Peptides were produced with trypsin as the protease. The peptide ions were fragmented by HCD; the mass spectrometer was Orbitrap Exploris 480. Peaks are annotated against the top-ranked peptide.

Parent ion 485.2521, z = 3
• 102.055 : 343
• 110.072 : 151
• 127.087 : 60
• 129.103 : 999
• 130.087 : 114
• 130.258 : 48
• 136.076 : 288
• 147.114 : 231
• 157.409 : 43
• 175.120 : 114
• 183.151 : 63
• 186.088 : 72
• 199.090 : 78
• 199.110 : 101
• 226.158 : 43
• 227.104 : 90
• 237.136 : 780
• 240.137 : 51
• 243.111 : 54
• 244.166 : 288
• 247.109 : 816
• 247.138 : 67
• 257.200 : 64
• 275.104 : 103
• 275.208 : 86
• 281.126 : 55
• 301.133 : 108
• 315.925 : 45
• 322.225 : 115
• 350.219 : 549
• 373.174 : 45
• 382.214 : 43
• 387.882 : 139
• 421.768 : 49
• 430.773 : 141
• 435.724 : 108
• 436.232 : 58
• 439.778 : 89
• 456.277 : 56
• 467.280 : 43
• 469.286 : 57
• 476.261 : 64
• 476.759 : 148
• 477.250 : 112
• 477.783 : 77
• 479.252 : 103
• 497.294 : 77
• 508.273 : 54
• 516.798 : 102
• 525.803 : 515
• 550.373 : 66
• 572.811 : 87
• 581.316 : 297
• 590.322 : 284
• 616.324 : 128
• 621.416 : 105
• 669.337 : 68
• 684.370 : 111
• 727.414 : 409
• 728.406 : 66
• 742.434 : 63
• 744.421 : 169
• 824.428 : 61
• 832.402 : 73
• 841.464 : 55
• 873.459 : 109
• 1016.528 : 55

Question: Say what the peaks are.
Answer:
147.114	y1
275.208	y2
550.373	y4
621.416	y5
439.778	y7++
497.294	y8++
525.803	y9++
590.322	y10++
275.104	b2
129.103	y1-H2O
130.087	y1-NH3
257.200	y2-H2O
430.773	y7-H2O++
516.798	y9-H2O++
581.316	y10-H2O++
247.109	a2
479.252	parent-H2O+++
373.174	int DEK
102.055	imm E
136.076	imm Y

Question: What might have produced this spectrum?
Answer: [Gln->pyro-Glu]-QYEGDEKAFKKK
Confidence: secure, 99%

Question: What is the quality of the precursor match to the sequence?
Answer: The mass error is +6.6 ppm, as the calculated m/z is 485.2489.

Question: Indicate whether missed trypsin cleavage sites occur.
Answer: 3 missed: after K7, K10 and K11.

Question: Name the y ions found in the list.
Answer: y1, y2, y4, y5, y7, y8, y9 and y10.

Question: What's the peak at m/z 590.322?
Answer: The signal at m/z 590.322 is annotated y10++: the last 10 residues (EGDEKAFKKK), charge 2+.